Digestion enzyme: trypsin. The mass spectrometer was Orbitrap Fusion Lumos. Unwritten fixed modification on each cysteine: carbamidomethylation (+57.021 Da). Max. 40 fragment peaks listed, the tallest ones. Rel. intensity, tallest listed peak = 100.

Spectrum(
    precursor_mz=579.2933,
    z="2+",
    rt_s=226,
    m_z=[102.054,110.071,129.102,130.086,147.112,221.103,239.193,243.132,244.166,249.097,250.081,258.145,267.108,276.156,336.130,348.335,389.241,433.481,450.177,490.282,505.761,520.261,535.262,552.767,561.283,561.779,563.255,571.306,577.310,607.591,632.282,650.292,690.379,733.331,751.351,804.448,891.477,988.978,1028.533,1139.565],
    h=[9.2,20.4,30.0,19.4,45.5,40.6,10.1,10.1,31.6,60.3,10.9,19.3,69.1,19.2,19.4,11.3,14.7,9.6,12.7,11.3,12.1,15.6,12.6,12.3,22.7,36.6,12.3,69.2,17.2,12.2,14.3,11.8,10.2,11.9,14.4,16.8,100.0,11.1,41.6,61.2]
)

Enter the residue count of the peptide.
The peptide has 10 residues.

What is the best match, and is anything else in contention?
EHSNLSTLEK (0.99)

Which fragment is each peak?
y1 = 147.11, y2 = 276.16, y3 = 389.24, y4 = 490.28, y5 = 577.31, y7 = 804.45, y8 = 891.48, y9 = 1028.53, b2 = 267.11, y1-H2O = 129.10, y1-NH3 = 130.09, y2-H2O = 258.15, y9-H2O^2 = 505.76, b2-H2O = 249.10, b3-H2O = 336.13, b4-H2O = 450.18, b5-H2O = 563.26, b6-H2O = 650.29, b7-H2O = 751.35, a1 = 102.05, internal-LE = 243.13, immonium H = 110.07

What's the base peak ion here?
m/z 891.477 is assigned as y8, that is, the last 8 residues (SNLSTLEK), charge 1+.